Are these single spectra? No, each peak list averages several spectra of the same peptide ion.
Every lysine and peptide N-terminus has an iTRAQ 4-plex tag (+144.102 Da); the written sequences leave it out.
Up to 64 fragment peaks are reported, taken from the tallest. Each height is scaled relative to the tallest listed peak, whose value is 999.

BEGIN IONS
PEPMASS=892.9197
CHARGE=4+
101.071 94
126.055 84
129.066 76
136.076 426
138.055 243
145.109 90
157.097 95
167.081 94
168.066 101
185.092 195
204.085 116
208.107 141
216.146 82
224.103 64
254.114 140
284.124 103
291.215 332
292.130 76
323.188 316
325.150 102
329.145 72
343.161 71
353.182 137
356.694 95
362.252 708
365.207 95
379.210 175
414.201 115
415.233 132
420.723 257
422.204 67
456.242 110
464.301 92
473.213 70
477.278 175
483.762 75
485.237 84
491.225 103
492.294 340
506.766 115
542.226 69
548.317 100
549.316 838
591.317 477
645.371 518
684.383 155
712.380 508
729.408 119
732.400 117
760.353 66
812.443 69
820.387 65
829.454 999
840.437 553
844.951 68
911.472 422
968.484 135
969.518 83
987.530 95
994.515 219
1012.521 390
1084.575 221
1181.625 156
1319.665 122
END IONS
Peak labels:
| m/z | ion |
|---|---|
| 291.22 | y(1)+ |
| 362.25 | y(2)+ |
| 477.28 | y(3)+ |
| 548.32 | y(4)+ |
| 645.37 | y(5)+ |
| 323.19 | y(5)++ |
| 732.40 | y(6)+ |
| 829.45 | y(7)+ |
| 415.23 | y(7)++ |
| 987.53 | y(9)+ |
| 1084.58 | y(10)+ |
| 1181.63 | y(11)+ |
| 591.32 | y(11)++ |
| 216.15 | b(1)+ |
| 379.21 | b(2)+ |
| 492.29 | b(3)+ |
| 549.32 | b(4)+ |
| 712.38 | b(5)+ |
| 840.44 | b(6)+ |
| 911.47 | b(7)+ |
| 1012.52 | b(8)+ |
| 969.52 | y(9)-H2O+ |
| 994.52 | b(8)-H2O+ |
| 464.30 | a(3)+ |
| 684.38 | a(5)+ |
| 812.44 | a(6)+ |
| 157.10 | internal SP-CO |
| 167.08 | internal SP-H2O |
| 185.09 | internal SP |
| 284.12 | internal PAD |
| 292.13 | internal YQ |
| 343.16 | internal GTPS |
| 353.18 | internal PPGT |
| 101.07 | imm Q |
| 136.08 | imm Y |
| 145.11 | intact tag |
Best hit: AYLGYQATPS[+79.9663]GSSGSLSTSSSSSPPGTPSPADAK (confidence 15%); AYLGYQATPSGSSGSLSTSSSSS[+79.9663]PPGTPSPADAK (confidence 15%); AYLGYQATPSGS[+79.9663]SGSLSTSSSSSPPGTPSPADAK (confidence 10%); AYLGYQATPSGSS[+79.9663]GSLSTSSSSSPPGTPSPADAK (confidence 10%); none of these (confidence 50%)

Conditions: The material is from Mus musculus. Peptides were fragmented with HCD.